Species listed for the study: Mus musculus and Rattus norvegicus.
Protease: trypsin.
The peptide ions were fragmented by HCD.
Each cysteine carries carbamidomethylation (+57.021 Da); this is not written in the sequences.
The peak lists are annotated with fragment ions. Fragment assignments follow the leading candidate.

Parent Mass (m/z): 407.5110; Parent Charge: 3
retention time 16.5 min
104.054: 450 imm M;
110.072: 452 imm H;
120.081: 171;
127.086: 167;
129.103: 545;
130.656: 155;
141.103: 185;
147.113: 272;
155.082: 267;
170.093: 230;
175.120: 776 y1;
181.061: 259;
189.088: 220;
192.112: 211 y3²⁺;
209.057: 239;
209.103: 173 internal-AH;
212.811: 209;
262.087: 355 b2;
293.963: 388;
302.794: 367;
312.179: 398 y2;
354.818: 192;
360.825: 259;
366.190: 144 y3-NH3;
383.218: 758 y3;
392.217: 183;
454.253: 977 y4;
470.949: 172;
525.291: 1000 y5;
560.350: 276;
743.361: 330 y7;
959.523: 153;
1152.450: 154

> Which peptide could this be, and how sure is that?
NM[Oxidation]SESMAAAHR
Certainty: 98%
Alternative assignments: none

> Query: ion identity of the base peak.
The ion at m/z 525.291 is y5, corresponding to the last 5 residues (AAAHR), charge 1+.

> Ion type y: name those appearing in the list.
y1, y2, y3, y4, y5 and y7.

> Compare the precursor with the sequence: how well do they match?
Calculation gives m/z 407.5097, hence an error of +3.1 ppm.